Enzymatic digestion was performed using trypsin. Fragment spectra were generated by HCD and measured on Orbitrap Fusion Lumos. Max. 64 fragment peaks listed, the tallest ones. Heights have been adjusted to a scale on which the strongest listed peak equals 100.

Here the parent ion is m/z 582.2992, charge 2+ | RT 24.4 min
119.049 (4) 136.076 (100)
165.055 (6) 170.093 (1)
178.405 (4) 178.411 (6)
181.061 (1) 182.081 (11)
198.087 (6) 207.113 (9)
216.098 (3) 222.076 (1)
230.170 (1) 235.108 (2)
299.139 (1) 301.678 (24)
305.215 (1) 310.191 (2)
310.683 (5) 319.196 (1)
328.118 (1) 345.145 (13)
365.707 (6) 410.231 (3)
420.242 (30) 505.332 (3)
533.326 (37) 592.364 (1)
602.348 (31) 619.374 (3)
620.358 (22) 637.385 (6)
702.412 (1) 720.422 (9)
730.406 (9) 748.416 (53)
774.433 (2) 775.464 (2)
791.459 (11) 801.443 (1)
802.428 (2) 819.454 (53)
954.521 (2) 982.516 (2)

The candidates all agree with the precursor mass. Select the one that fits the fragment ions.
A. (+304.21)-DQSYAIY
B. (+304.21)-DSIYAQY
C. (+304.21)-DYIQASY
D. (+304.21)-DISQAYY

Which one? D, (+304.21)-DISQAYY.

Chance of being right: 99%
Assigned peaks:
182.081 y1
345.145 y2
420.242 b1
533.326 b2
620.358 b3
748.416 b4
819.454 b5
982.516 b6
602.348 b3-H2O
730.406 b4-H2O
801.443 b5-H2O
802.428 b5-NH3
505.332 a2
592.364 a3
720.422 a4
791.459 a5
954.521 a6
198.087 int. SQ-H2O
207.113 int. AY-CO
216.098 int. SQ
235.108 int. AY
136.076 imm. Y
305.215 cleaved tag